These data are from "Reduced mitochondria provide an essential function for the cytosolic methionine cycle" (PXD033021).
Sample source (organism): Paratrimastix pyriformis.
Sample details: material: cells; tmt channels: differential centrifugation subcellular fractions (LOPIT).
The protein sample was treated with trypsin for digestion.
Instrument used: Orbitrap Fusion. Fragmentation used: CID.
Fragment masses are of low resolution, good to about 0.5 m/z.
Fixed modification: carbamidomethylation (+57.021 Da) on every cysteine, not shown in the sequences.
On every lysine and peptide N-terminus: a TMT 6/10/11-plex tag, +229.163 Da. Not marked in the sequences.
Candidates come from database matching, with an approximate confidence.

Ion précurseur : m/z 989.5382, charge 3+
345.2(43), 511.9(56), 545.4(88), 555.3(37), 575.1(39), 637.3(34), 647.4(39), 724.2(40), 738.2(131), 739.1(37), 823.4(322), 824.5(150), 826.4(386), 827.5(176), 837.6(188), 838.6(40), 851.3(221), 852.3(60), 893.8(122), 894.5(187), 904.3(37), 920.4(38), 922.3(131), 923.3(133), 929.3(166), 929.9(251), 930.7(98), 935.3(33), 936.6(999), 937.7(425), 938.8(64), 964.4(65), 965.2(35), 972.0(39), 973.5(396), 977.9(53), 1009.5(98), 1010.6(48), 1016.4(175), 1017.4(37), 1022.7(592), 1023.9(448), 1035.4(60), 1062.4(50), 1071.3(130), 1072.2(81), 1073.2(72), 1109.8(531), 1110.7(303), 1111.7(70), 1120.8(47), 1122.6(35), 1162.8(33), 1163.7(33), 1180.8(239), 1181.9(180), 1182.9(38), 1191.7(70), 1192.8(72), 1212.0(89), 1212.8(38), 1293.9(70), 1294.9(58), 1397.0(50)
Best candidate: IYMSVLPSAGM[+15.9949]DYLASPVPALSLGLR
How sure: 99%
Modifications: oxidation on M11 | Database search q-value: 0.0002 | From protein: Tenascin (PAPYR_951, A0ABQ8UT77) | Residues: 1858-1883 | Protein's organism: Paratrimastix pyriformis | Observed mass: 2965.593 Da | Order not shown by the fragments: I1-M3, S4-V5, P7-S8, G10-Y13, P17-V18, P19-L21, S22-L23, G24-L25
Peak identities: 936.6 b6, 1022.7 y10, 1109.8 y11, 937.7 b6 iso1, 973.5 b16²⁺, 826.4 y8, 823.4 b5, 1110.7 y11 iso1, 929.9 b15²⁺, 1180.8 y12, 851.3 y16-H2O²⁺ or y16-NH3²⁺, 837.6 b13²⁺, 1181.9 y12 iso1, 827.5 y8 iso1, 1016.4 y20²⁺, 824.5 b5 iso1, 1071.3 b18²⁺, 893.8 b14²⁺, 1212.0 b21²⁺, 545.4 y5, 1293.9 y13, 1191.7 b9, 1294.9 y13 iso1, 511.9 y10²⁺, 1397.0 b25²⁺, 1120.8 b8, 345.2 y3, 647.4 y13²⁺, 637.3 b3, 1162.8 y12-H2O